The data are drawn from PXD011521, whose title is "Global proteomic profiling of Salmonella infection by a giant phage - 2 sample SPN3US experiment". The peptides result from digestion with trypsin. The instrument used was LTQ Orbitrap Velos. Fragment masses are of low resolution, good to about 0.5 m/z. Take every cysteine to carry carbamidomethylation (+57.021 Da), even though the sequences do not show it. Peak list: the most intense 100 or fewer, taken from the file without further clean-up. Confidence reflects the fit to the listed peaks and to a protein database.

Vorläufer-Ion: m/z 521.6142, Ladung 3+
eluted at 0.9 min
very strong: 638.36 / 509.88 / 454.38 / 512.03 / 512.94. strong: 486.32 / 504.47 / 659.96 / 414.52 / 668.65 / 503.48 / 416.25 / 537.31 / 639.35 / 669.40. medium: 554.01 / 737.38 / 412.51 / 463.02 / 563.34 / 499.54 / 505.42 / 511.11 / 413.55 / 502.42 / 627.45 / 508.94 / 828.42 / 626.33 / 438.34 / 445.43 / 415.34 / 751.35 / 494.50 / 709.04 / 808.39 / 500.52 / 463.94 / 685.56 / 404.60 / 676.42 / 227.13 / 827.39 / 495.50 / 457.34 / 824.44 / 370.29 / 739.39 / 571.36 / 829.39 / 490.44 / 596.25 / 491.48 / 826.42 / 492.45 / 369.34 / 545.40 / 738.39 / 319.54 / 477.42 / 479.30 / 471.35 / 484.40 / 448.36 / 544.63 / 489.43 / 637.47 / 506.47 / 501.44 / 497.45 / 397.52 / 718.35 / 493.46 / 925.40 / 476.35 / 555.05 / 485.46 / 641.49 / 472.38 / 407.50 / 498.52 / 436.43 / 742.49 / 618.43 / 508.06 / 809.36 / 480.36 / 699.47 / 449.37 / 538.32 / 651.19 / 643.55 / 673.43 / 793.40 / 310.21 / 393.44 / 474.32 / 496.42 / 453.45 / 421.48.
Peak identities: y5 = 638.36, b9-H2O++ = 454.38, y12++ = 668.65, y4 = 537.31, y5 M+1 = 639.35, y10++ = 554.01, y6 = 737.38, b11++ = 563.34, b12++ = 627.45, b13++ = 709.04, b2 = 227.13, b4 = 457.34, y7 = 824.44, b7++ = 370.29, b7 = 739.39, b8 = 826.42, y6 M+1 = 738.39, y8++ = 448.36, y4 M+1 = 538.32
Proposed sequence: ILTEPNASVTVQYK
Conf.: 99%
Modifications: none; Calculated mass: 1561.8352 Da; Precursor mass error: -9.2 ppm